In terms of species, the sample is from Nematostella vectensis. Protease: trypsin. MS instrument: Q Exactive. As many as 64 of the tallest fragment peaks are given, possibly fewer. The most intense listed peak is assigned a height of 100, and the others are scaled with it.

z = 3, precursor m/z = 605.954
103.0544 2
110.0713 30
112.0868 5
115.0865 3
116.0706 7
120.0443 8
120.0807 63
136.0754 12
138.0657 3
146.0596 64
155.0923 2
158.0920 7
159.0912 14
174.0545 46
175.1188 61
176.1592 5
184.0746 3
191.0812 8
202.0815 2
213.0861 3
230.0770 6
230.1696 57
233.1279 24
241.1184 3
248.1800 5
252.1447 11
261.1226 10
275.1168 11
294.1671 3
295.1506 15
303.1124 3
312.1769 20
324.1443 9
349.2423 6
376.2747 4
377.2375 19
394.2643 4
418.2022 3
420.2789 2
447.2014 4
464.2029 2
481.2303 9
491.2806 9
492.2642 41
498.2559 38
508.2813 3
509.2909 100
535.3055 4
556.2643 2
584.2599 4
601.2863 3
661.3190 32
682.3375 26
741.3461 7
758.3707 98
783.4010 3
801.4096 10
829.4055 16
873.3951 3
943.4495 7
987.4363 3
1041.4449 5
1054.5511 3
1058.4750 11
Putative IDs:
1) [+229.1629]-FDW[+3.9949]FNDPYWHR, very likely
Theoretical neutral mass: 1814.8368 Da
Intensity explained: 68%
Cleavages seen: 10 of 10
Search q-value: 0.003
Interpreted peaks: 110.0713 = immonium H, 112.0868 = immonium R-NH3, 120.0807 = immonium F, 136.0754 = immonium Y, 158.0920 = y1-NH3, 159.0912 = immonium W, 175.1188 = y1, 202.0815 = ND-CO internal, 213.0861 = DP internal, 230.0770 = ND internal, 230.1696 = cleaved tag, 233.1279 = PY-CO internal, 241.1184 = y3-NH3 2+, 261.1226 = PY internal, 294.1671 = y2-H2O, 295.1506 = y2-NH3, 312.1769 = y2, 324.1443 = WH internal, 349.2423 = a1, 377.2375 = b1, 447.2014 = PYW internal, 481.2303 = y3-NH3, 492.2642 = b2, 498.2559 = y3, 584.2599 = PYWH internal, 661.3190 = y4, 682.3375 = b3, 741.3461 = y5-NH3, 758.3707 = y5, 801.4096 = a4, 829.4055 = b4, 873.3951 = y6, 943.4495 = b5, 987.4363 = y7, 1041.4449 = b6-NH3, 1058.4750 = b6